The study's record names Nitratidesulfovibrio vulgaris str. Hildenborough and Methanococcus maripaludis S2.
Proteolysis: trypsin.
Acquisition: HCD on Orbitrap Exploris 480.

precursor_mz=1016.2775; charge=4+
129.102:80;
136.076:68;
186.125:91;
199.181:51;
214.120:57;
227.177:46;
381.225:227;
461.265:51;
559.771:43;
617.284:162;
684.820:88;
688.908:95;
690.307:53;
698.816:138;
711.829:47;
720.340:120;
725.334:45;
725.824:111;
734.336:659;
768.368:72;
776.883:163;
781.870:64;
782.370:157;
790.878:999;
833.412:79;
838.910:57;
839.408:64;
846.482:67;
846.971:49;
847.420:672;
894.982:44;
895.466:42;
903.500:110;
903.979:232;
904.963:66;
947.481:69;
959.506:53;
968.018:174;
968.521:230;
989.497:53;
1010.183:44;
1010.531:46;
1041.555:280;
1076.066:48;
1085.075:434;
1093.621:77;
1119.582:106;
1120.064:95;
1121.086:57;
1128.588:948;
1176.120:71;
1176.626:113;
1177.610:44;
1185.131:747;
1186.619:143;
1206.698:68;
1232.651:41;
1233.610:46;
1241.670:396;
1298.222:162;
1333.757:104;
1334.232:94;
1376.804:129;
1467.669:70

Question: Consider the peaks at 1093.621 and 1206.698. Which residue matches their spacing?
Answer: Peak-to-peak difference 113.077; matches leucine or isoleucine (L/I), residue mass 113.084.

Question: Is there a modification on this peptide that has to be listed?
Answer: No modifications to list.

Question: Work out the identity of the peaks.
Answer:
y_1-H2O 129.102
imm. Y 136.076
a_2 186.125
int LI-CO 199.181
b_2 214.120
int LI 227.177
y_3 381.225
b_4-H2O 461.265
b_10++ 559.771
b_11++ 617.284
y_12++ 688.908
b_12-NH3++ 690.307
b_12++ 698.816
b_13-H2O++ 725.334
b_13-NH3++ 725.824
b_13++ 734.336
b_14-H2O++ 781.870
b_14-NH3++ 782.370
b_14++ 790.878
b_15-NH3++ 838.910
b_15-NH3++ isotope 839.408
y_15++ 846.482
b_15++ 847.420
y_16-NH3++ 894.982
y_16++ 903.500
b_17++ 947.481
y_17-NH3++ 959.506
y_17++ 968.018
y_17++ isotope 968.521
b_9 989.497
y_18++ 1041.555
y_19-H2O++ 1076.066
y_19++ 1085.075
y_9 1093.621
y_20-H2O++ 1119.582
y_20++ 1128.588
y_21-H2O++ 1176.120
y_21-NH3++ 1176.626
y_21++ 1185.131
y_10 1206.698
y_22++ 1241.670
y_23++ 1298.222
y_12 1376.804
b_13 1467.669

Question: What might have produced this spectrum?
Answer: NVKHPNNNAEDYALIISSFENSIDGIIEVNRLTPHK 99%